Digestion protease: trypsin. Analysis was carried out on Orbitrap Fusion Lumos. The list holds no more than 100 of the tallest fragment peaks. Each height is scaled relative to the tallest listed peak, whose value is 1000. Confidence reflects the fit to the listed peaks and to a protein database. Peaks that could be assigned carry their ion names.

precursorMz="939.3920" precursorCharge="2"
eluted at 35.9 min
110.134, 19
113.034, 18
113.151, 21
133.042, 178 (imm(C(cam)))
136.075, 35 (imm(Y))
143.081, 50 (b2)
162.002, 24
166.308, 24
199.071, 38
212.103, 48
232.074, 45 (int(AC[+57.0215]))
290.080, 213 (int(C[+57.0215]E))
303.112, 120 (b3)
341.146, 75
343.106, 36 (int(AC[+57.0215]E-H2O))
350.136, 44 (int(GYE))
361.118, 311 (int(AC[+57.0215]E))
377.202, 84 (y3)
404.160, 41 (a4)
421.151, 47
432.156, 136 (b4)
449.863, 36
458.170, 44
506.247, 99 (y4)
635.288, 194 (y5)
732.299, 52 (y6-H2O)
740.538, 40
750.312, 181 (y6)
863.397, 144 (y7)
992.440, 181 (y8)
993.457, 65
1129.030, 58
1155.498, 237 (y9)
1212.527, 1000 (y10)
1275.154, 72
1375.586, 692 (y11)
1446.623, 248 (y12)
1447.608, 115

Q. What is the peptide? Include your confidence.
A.
1) AAC[+57.0215]EAYGYELDEETEK, 0.99

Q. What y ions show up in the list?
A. y3, y4, y5, y6, y7, y8, y9, y10, y11 and y12.